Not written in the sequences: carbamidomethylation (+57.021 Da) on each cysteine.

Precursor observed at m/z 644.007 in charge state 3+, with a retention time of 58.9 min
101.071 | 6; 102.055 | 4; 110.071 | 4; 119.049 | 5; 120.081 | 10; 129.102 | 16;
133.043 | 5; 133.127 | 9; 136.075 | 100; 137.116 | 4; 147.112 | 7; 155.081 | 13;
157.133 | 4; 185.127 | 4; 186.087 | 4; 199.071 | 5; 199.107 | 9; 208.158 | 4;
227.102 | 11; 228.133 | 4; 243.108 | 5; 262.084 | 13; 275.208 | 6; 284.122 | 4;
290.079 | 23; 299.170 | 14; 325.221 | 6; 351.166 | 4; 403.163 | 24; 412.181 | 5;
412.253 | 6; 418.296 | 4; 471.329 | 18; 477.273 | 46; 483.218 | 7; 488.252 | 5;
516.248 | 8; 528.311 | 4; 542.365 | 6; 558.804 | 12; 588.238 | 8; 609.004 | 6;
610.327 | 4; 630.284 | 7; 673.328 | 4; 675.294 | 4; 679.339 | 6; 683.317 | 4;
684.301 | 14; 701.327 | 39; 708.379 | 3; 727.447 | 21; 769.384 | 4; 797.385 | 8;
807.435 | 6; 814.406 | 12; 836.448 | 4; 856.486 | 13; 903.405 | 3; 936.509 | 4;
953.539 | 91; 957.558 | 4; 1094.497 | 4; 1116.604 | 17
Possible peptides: {"CELINALYPEGQAPVKK": "99%"}
Modifications: only the fixed ones | Chemical formula: C86H140N22O26S | Monoisotopic mass: 1929.0030 Da | Bond coverage: 13 of 16 | Source protein: Transgelin-2 (TAGLN2, P37802) | Protein positions: 63-79 | Residues whose order the peaks leave open: C1-E2, G11-Q12, P14-V15
Annotation:
- imm. Y, 136.075
- y9, 953.539
- y9++, 477.273
- b6, 701.327
- b3, 403.163
- b2, 290.079
- y7, 727.447
- y4, 471.329
- y10, 1116.604
- y1-H2O, 129.102
- b6-NH3, 684.301
- internal-INA, 299.170
- y8, 856.486
- a2, 262.084
- y10++, 558.804
- b7, 814.406
- internal-PE, 227.102
- internal-PE-CO, 199.107
- b7-NH3, 797.385
- b4, 516.248
- internal-PEGQA, 483.218
- b5, 630.284
- y1, 147.112
- y5, 542.365
- internal-PVK, 325.221
- internal-LINA, 412.253
- imm. Q, 101.071
- y2, 275.208
- a1, 133.043
- a4, 488.252
- internal-PEGQ, 412.181
- imm. E, 102.055
- internal-NA, 186.087
- a6, 673.328
- internal-PEG, 284.122
- b6-H2O, 683.317
- internal-AL-CO, 157.133
- internal-IN, 228.133
- y9-NH3, 936.509
- internal-AL, 185.127

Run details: The analysed material came from Homo sapiens. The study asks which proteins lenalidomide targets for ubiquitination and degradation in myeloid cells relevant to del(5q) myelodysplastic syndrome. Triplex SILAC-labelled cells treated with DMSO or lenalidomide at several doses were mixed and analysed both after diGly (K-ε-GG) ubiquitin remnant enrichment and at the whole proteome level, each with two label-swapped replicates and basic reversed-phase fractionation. Recorded for this sample: extract: whole proteome; method: triplex SILAC (light/medium/heavy), basic reversed-phase fractionation, Q Exactive; silac mix: light lenalidomide 1 uM, medium lenalidomide 10 uM, heavy DMSO; fraction: 11. Precursors were fragmented using HCD.